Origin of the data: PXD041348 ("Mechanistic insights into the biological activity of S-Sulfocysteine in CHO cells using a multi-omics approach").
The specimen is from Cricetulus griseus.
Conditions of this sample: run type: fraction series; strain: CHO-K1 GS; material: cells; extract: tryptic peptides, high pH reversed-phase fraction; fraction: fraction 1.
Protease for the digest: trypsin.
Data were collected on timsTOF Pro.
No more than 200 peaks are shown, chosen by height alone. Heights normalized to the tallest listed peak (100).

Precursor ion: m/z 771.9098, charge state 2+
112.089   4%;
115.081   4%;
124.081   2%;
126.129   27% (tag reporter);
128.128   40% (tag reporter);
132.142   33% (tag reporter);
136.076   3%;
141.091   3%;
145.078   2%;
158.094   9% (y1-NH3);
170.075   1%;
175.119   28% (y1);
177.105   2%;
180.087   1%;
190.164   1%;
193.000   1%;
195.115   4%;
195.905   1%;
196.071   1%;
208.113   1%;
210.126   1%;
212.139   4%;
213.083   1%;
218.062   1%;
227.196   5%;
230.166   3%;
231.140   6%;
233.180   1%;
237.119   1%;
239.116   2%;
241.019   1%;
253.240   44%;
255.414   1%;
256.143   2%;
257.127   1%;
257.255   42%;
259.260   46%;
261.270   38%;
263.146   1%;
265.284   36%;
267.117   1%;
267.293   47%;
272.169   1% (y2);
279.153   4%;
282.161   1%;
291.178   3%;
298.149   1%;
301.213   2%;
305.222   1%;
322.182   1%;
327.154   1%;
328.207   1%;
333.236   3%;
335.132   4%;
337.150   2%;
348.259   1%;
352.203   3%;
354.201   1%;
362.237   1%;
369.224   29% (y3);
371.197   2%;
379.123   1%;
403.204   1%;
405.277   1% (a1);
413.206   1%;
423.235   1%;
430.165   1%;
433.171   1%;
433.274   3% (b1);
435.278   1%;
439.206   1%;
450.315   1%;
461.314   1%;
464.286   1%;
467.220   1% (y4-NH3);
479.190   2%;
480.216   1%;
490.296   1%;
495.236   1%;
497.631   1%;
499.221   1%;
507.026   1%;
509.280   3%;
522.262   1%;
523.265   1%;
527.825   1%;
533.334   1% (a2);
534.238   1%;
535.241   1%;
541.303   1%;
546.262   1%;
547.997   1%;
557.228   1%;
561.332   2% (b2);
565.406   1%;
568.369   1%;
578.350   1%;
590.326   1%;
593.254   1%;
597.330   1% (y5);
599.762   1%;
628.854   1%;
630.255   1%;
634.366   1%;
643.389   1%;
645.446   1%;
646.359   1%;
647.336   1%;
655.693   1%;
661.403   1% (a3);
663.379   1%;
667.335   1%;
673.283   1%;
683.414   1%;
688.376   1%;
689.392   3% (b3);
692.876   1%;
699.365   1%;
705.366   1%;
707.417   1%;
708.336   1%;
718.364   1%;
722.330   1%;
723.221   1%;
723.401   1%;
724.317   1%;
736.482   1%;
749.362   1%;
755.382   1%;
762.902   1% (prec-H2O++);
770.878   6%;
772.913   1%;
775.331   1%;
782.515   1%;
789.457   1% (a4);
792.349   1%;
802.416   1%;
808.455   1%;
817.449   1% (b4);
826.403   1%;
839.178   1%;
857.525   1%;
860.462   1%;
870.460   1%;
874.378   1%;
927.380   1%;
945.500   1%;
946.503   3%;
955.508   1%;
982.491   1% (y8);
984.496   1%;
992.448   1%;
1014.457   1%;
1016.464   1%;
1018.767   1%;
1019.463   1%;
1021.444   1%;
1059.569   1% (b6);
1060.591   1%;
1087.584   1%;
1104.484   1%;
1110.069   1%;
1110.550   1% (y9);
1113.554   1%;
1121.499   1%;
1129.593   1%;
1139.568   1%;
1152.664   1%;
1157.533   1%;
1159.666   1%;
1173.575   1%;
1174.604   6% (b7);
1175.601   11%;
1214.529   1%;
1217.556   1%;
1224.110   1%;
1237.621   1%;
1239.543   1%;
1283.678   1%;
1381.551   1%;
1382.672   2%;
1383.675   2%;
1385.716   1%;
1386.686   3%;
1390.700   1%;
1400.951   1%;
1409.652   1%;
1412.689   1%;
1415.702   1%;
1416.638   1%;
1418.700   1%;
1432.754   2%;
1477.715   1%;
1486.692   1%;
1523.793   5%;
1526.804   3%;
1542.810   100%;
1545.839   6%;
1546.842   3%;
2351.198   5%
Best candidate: [TMTpro]-QQQQELDPPR [confident]
Mods: a TMTpro tag on the N-terminus
Mass error: -4.7 ppm
Bonds covered: 9 of 9
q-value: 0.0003
Stretches of unproven order: none